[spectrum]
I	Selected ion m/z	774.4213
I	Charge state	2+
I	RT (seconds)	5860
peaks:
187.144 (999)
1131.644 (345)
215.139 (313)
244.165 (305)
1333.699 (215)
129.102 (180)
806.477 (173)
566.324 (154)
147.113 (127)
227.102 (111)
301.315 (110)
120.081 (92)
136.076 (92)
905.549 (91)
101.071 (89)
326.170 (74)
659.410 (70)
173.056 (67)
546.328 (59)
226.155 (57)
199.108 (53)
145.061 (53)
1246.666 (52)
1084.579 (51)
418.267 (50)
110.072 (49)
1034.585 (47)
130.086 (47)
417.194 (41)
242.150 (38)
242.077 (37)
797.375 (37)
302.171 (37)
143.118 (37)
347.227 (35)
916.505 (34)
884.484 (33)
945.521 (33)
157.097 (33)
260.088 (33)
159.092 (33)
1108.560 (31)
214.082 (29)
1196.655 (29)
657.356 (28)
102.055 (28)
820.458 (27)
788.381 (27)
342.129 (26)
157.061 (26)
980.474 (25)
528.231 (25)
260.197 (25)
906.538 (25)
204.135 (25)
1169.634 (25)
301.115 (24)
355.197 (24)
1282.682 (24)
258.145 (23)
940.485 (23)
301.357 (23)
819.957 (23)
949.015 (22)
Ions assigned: 147.113 y1 +K, 260.197 y2 +L, 347.227 y3 +S, 418.267 y4 +A, 546.328 y5 +Q, 659.410 y6 +L, 806.477 y7 +F, 905.549 y8 +V, 1034.585 y9 +E, 1131.644 y10 +P, 566.324 y10^2, 1246.666 y11 +D, 1333.699 y12 +S, 215.139 b2 +TI, 302.171 b3 +S, 417.194 b4 +D, 129.102 y1-18, 130.086 y1-17, 187.144 a2, 199.108 internal PE-28, 227.102 internal PE, 242.150 internal LQ, 326.170 internal PEV, 342.129 internal DPE, 101.071 Imm-Q, 102.055 Imm-E, 120.081 Imm-F
Putative peptide: TISDPEVFLQASLK, probability 99%
Share of listed intensity explained: 69%
Cleavages seen: 12 of 13
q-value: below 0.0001
From protein: Rho guanine nucleotide exchange factor 7 (Arhgef7, Q9ES28)
Protein positions: 23-36
Taxon: Mus musculus
Residues whose order the peaks leave open: T1-I2

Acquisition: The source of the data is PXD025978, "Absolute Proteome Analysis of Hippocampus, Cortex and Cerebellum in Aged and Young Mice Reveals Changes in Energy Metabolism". The sample material stems from Mus musculus. Sample conditions: strain: C57BL/10J; extract: SDS lysate, MED FASP LysC and trypsin digest. Proteolysis: trypsin. Acquisition: HCD on Q Exactive HF.